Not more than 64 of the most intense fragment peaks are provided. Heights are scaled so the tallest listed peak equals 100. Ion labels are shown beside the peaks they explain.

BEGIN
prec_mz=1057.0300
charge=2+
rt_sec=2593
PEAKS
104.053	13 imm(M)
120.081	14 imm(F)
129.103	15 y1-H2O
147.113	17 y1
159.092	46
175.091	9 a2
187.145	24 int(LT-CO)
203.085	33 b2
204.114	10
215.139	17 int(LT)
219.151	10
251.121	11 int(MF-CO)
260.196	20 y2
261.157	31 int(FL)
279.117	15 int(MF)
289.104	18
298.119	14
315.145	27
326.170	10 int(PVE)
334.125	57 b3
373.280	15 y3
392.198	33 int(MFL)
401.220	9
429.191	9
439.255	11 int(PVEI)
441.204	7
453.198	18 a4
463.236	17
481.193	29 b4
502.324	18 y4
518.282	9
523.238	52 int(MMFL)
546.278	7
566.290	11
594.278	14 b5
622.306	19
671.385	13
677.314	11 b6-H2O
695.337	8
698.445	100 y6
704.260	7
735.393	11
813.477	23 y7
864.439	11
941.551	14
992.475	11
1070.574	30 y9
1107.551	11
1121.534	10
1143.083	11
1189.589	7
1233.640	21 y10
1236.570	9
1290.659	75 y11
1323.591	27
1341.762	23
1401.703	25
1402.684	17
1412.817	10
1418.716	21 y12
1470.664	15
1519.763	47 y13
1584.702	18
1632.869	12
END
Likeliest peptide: AMMFLTQGYEQDPVEILK
Confidence in the match: strong
Not ruled out: none close
Modifications: none | Monoisotopic mass: 2112.0271 Da | Precursor error: +8.7 ppm | Intensity explained: 63% | Bond coverage: 14 of 17 | From protein: GTP cyclohydrolase 1 (folE, F0RCU0) | Position in protein: 48-65

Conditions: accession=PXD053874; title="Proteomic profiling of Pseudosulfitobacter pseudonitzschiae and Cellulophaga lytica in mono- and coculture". The study's record names Cellulophaga lytica and Pseudosulfitobacter pseudonitzschiae. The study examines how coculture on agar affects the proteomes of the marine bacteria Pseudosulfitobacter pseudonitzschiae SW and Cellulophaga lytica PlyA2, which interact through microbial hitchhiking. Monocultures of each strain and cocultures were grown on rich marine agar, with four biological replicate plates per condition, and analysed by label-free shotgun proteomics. Digestion was done with trypsin. Tandem mass spectra were obtained on Orbitrap Exploris 480 by means of HCD fragmentation.